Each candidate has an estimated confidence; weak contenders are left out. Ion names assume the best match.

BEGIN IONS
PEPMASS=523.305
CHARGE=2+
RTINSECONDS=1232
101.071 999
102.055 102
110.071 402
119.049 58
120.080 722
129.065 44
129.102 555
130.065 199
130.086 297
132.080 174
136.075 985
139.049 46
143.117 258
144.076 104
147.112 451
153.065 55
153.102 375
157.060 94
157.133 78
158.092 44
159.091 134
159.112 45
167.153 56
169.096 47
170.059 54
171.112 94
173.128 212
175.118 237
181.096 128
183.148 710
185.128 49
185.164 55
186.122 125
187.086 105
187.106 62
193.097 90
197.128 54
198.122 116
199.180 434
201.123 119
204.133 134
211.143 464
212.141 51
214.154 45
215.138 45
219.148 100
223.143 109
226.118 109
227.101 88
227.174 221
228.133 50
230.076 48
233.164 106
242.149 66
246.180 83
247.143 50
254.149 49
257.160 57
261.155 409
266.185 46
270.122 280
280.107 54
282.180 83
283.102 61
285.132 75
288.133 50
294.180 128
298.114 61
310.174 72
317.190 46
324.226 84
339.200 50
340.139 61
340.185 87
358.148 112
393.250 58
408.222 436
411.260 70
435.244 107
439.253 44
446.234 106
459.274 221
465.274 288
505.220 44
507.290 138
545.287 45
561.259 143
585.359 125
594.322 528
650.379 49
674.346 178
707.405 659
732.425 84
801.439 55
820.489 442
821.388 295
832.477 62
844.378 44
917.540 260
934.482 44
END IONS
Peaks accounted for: 101.071 -> a1; 120.080 -> imm. F; 129.065 -> b1; 129.102 -> y1-H2O; 130.086 -> y1-NH3; 147.112 -> y1; 186.122 -> y2-H2O; 187.106 -> y2-NH3; 198.122 -> a2; 204.133 -> y2; 226.118 -> b2; 254.149 -> y5++; 261.155 -> y3; 324.226 -> internal-PLL; 339.200 -> b3; 408.222 -> y4; 411.260 -> internal-PLLS; 459.274 -> y9++; 507.290 -> y5; 594.322 -> y6; 707.405 -> y7; 820.489 -> y8; 917.540 -> y9
First choice: [Carbamidomethyl]-APLLSVFGGK, 90%
Modified residues: carbamidomethylation on the N-terminus | Molecular formula: C49H80N12O13 | Monoisotopic mass: 1044.5968 Da | Intensity explained: 41% | Bond coverage: 9 of 9 | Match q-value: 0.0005 | Measured neutral mass: 1044.595 Da

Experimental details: Digestion protease: trypsin. Peptides were fragmented with HCD and the spectra were recorded on Q Exactive HF.